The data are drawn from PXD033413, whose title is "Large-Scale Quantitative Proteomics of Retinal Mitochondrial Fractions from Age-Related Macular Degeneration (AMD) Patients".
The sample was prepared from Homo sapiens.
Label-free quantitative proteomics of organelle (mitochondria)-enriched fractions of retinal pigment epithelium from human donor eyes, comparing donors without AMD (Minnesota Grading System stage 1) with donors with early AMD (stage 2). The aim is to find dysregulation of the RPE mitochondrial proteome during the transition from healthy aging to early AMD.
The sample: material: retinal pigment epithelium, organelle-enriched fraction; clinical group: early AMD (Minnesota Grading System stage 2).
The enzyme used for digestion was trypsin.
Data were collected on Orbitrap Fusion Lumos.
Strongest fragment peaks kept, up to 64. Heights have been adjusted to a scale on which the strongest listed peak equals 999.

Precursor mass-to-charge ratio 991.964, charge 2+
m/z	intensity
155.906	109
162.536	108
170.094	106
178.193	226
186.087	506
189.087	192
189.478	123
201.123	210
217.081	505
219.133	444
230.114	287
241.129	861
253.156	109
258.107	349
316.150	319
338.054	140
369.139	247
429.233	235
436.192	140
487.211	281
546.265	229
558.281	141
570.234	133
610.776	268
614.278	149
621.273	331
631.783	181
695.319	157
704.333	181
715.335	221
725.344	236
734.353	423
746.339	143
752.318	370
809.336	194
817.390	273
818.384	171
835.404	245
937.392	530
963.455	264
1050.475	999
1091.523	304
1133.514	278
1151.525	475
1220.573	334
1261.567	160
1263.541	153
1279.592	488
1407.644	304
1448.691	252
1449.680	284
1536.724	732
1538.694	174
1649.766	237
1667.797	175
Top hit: GAGMP[+15.9949]GQHGQITQQELDTV
Confidence in the match: 65%
Competing matches: GAGM[+15.9949]PGQHGQITQQELDTV (prob. 30%)
The doubt is over which residue is modified.
Taxon: Homo sapiens
Measured neutral mass: 1981.913 Da
Fragment ions, taking the likeliest candidate: 186.087 (b3), 189.087 (int DT-CO), 201.123 (y2-H2O), 217.081 (int DT), 219.133 (y2), 230.114 (int TQ), 258.107 (int QE), 316.150 (y3-H2O), 429.233 (y4-H2O), 436.192 (int P[+15.9949]GQH), 487.211 (int TQQE), 558.281 (y5-H2O), 621.273 (int P[+15.9949]GQHGQ), 631.783 (b13-NH3 2+), 695.319 (b14-H2O 2+), 752.318 (b8), 809.336 (b9), 937.392 (b10), 963.455 (y18 2+), 1050.475 (b11), 1133.514 (b12-H2O), 1151.525 (b12), 1261.567 (b13-H2O), 1279.592 (b13), 1407.644 (b14), 1536.724 (y14-NH3), 1649.766 (b16)